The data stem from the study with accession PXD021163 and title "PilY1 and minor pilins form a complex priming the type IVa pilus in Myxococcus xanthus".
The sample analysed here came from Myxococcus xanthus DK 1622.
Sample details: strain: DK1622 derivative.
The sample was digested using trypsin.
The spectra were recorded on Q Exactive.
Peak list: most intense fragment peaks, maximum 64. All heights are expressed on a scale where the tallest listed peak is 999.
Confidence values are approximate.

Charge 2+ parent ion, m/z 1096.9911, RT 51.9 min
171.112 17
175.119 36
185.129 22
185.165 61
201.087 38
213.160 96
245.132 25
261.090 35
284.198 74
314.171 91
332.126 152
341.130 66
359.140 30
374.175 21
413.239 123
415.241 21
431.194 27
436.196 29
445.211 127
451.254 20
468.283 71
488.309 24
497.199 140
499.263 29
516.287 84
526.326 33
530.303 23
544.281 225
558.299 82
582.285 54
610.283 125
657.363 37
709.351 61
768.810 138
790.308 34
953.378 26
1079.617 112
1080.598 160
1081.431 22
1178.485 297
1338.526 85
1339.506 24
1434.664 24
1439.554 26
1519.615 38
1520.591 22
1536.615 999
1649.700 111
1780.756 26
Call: VLAEMLPTC[Carbamidomethyl]PQYC[Carbamidomethyl]GHC[Carbamidomethyl]TR
Match probability: 0.99
Monoisotopic mass: 2191.9635 Da; Bond coverage: 13 of 17; Organism: Myxococcus xanthus; Residues whose order the peaks leave open: V1-L2, C13-H15, C16-T17
Ion assignments:
y1	175.119
int(LA)	185.129
a2	185.165
int(AE)	201.087
b2	213.160
int(ML)	245.132
int(EM)	261.090
b3	284.198
int(LAE)	314.171
int(AEM)	332.126
int(PTC[Carbamidomethyl]-H2O)	341.130
int(PTC[Carbamidomethyl])	359.140
int(EML)	374.175
b4	413.239
y3	436.196
int(LAEM)	445.211
a5	516.287
b5	544.281
b6	657.363
y12^2	768.810
y6	790.308
y7	953.378
y8	1081.431
y9	1178.485
y10	1338.526
y11	1439.554
y12	1536.615
y13	1649.700
y14	1780.756